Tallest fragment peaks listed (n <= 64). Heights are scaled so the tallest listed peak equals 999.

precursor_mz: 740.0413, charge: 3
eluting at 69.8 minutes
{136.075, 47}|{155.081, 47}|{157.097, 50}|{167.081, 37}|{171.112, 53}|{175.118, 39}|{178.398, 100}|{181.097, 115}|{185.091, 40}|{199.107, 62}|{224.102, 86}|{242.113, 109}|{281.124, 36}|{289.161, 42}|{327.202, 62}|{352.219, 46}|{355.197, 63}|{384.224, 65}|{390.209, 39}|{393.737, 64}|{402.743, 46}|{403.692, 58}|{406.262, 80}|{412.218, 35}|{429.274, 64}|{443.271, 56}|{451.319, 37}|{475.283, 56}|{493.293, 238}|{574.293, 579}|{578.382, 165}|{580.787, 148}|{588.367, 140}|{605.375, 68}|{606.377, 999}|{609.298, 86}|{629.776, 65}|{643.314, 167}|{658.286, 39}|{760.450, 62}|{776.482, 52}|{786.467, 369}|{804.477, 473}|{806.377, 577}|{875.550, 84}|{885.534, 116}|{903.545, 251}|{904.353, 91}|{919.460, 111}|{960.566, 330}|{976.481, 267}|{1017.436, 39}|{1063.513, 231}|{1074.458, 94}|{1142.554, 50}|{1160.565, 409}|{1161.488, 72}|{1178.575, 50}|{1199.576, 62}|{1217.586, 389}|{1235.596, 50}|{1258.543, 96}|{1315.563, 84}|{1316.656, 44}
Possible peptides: {"[TMTpro]-TSLPTVGPSGLYS[Phospho]PSTNR": "99%"}
Chemical formula: C87[13C]7H154N23[15N]2O34P
Mass error: +0.8 ppm
Explained intensity: 89%
Source protein: Activating transcription factor 7-interacting protein 1 (ATF7IP, Q6VMQ6)
Location: 887-904
Neutral mass: 2217.102 Da
Order not shown by the fragments: P4-T5, Y12-S13, P14-S15
Matched peaks: 175.118 [y1+], 289.161 [y2+], 390.209 [y3+], 574.293 [y5+], 904.353 [y7+], 1017.436 [y8+], 1074.458 [y9+], 1161.488 [y10+], 1258.543 [y11+], 629.776 [y11++], 1315.563 [y12+], 658.286 [y12++], 406.262 [b1+], 493.293 [b2+], 606.377 [b3+], 804.477 [b5+], 903.545 [b6+], 960.566 [b7+], 643.314 [y6-H3PO4+], 806.377 [y7-H3PO4+], 403.692 [y7-H3PO4++], 919.460 [y8-H3PO4+], 976.481 [y9-H3PO4+], 1063.513 [y10-H3PO4+], 1160.565 [y11-H3PO4+], 580.787 [y11-H3PO4++], 1217.586 [y12-H3PO4+], 609.298 [y12-H3PO4++], 1316.656 [y13-H3PO4+], 475.283 [b2-H2O+], 588.367 [b3-H2O+], 786.467 [b5-H2O+], 885.534 [b6-H2O+], 578.382 [a3+], 776.482 [a5+], 875.550 [a6+], 155.081 [int(GP)], 157.097 [int(VG)], 167.081 [int(PS-H2O)], 171.112 [int(GL)], 181.097 [int(PT-H2O)], 185.091 [int(PS)], 199.107 [int(PT)], 224.102 [int(GPS-H2O)], 242.113 [int(GPS)], 355.197 [int(PTVG)], 136.075 [imm(Y)]

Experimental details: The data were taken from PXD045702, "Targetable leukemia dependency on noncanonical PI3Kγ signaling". The specimen is from Homo sapiens. Recorded for this sample: extract: phosphopeptide enrichment (Fe-NTA). Enzymatic digestion was performed using trypsin. Spectra from Orbitrap Fusion Lumos, fragmentation method HCD.